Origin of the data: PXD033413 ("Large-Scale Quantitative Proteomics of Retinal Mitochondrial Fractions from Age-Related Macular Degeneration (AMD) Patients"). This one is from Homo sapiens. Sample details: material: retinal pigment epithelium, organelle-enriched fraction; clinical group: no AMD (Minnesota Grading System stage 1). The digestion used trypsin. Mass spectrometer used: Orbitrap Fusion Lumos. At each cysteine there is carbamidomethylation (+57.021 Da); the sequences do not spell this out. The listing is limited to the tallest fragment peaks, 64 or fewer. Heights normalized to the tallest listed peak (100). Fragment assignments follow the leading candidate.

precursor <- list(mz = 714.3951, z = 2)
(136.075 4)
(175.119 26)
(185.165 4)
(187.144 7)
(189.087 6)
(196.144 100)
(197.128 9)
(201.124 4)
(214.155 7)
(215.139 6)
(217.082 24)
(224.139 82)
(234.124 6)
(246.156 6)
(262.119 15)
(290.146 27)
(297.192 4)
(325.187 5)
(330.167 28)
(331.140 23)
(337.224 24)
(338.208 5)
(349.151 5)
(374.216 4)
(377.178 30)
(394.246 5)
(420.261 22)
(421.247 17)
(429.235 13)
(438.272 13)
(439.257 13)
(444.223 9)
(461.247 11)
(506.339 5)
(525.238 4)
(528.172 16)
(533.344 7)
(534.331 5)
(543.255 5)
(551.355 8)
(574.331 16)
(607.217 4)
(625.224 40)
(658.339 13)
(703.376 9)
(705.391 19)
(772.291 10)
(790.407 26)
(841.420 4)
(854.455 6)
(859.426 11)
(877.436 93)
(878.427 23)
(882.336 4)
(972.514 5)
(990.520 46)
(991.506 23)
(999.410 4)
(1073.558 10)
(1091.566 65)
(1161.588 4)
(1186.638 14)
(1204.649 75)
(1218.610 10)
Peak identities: -
Interpretation: no reliable match
Neutral mass: 1426.776 Da